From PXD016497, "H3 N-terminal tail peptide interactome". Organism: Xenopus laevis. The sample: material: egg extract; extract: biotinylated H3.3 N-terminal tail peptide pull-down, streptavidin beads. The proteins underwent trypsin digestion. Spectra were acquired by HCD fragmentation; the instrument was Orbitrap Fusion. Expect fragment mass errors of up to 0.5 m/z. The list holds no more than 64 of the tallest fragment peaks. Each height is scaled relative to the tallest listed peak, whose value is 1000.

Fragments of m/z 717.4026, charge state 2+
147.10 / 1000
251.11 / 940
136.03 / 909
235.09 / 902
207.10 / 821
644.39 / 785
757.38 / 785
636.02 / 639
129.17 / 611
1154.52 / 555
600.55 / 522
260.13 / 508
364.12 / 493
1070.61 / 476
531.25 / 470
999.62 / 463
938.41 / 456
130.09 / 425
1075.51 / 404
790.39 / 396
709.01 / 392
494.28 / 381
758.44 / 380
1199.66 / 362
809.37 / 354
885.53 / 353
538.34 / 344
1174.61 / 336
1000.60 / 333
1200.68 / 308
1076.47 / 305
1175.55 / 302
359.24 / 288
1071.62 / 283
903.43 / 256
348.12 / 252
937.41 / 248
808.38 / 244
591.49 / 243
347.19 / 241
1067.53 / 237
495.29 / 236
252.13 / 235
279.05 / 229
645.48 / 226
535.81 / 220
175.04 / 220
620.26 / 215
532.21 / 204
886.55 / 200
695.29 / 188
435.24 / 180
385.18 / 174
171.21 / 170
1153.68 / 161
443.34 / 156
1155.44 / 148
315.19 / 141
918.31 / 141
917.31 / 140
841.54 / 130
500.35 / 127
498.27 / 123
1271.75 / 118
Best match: YAEANKILGDVIK
Match probability: 0.99
Alternatives: none
Elemental formula: C65H108N16O20
Monoisotopic mass: 1432.7926 Da
Precursor error: -1.3 ppm
Share of listed intensity explained: 63%
Bond coverage: 11 of 12
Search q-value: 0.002
Cleavage: one end was not made by the enzyme
Labelled peaks:
147.10 → y1
235.09 → b2
207.10 → a2
644.39 → y6
757.38 → y7
636.02 → y12 2+
129.17 → y1-H2O
600.55 → y11 2+
260.13 → y2
364.12 → b3
1070.61 → y10
531.25 → y5
999.62 → y9
1075.51 → b10
790.39 → b7
758.44 → y7 13C
1199.66 → y11
885.53 → y8
538.34 → b10 2+
1174.61 → b11
1000.60 → y9 13C
1200.68 → y11 13C
1076.47 → b10 13C
1175.55 → b11 13C
359.24 → y3
1071.62 → y10 13C
903.43 → b8
591.49 → y11-H2O 2+
645.48 → y6 13C
535.81 → y10 2+
886.55 → y8 13C
435.24 → b4
443.34 → y8 2+ or b8-H2O 2+
500.35 → y9 2+